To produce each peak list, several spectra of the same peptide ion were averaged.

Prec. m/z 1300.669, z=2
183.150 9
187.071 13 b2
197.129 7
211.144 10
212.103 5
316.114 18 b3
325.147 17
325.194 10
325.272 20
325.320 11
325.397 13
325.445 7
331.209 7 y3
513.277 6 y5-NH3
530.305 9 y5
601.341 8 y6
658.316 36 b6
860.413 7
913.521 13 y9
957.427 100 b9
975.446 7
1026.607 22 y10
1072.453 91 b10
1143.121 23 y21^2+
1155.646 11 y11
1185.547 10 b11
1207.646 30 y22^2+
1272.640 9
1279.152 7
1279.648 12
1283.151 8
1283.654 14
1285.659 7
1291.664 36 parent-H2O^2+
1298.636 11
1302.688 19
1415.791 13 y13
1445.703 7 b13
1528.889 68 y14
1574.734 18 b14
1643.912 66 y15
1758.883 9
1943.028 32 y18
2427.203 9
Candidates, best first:
* GEEVSRPSDDILFEIAQLAAQGVR [0.99]
Formula: C112H182N32O39; Share of listed intensity explained: 74%; Source protein: tRNA-2-methylthio-N(6)-dimethylallyladenosine synthase (miaB, P0AEI1); Position in protein: 171-194

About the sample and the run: The sample was taken from Escherichia coli. Ions fragmented via HCD.